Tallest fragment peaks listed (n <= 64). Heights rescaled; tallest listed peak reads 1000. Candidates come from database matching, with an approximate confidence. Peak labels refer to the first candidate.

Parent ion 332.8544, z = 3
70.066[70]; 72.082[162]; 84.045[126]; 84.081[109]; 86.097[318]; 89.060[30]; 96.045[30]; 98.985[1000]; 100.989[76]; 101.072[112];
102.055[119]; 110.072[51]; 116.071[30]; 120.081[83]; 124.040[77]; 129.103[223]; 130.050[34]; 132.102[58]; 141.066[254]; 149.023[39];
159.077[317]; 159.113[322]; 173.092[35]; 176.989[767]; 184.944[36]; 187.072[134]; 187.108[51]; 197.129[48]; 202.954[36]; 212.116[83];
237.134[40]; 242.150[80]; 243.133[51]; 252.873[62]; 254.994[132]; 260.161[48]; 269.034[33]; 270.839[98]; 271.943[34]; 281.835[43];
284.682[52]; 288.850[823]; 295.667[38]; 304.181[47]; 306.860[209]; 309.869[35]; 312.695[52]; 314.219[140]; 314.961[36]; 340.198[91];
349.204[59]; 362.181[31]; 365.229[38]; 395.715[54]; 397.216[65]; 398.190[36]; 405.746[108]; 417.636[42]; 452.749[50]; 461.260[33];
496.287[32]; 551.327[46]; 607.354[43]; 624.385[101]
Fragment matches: 132.102 -> y1 +L, 260.161 -> y2 +Q, 397.216 -> y3 +H, 496.287 -> y4 +V, 624.385 -> y5 +K, 312.695 -> y5++, 405.746 -> y7++ +SV, 187.072 -> b2 +GE, 242.150 -> y2-H2O, 243.133 -> y2-NH3, 607.354 -> y5-NH3, 304.181 -> y5-NH3++, 461.260 -> y8-H2O++, 159.077 -> a2, 365.229 -> int KVH, 72.082 -> immonium V, 84.045 -> immonium E-H2O, 84.081 -> immonium K-NH3, 86.097 -> immonium L/I, 101.072 -> immonium Q, 102.055 -> immonium E, 110.072 -> immonium H
Match: GESVKVHQL, 0.99
Monoisotopic mass: 995.5400 Da
Intensity explained: 29%
Bond coverage: 6 of 8
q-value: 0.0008
Organism: Homo sapiens
Order taken from the database: G1-E2, S3-V4

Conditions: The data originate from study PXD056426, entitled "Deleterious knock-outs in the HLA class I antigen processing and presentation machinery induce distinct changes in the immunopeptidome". The sample was prepared from Homo sapiens. These peptides were analyzed without prior protease digestion. MS2 spectra: HCD, acquired on Q Exactive HF.